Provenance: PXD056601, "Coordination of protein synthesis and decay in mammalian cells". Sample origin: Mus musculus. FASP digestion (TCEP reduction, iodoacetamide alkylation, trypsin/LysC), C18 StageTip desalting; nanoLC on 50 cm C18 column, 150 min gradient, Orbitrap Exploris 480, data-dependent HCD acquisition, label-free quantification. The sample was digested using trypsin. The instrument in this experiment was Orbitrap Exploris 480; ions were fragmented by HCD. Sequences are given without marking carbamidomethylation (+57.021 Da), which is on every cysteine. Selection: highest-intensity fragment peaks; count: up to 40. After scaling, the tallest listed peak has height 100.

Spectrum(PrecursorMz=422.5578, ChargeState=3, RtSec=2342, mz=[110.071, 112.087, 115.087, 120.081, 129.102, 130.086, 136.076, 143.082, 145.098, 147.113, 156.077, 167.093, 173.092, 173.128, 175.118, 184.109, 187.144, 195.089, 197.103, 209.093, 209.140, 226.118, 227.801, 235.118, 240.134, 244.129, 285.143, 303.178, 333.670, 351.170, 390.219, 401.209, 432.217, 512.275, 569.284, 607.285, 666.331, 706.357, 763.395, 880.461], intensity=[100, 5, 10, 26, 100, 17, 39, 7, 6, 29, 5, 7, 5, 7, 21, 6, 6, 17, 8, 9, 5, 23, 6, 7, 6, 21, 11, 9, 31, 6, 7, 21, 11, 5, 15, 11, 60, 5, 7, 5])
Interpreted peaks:
y1+ 175.118
y2+ 303.178
y3+ 432.217
y4+ 569.284
y4++ 285.143
y5+ 666.331
y5++ 333.670
y7+ 880.461
b2+ 244.129
b2-H2O+ 226.118
internal AA-CO 115.087
internal AA 143.082
internal AT-CO 145.098
internal AT 173.092
internal PH 235.118
imm(H) 110.071
imm(R-NH3) 112.087
Likeliest peptide: DKAATLPHEQR - 0.98
Chemical formula: C53H88N18O18
Calculated monoisotopic mass: 1264.6524 Da
Precursor error: -0.7 ppm
Backbone bonds with an ion: 7 of 10
Precursor neutral mass: 1264.652 Da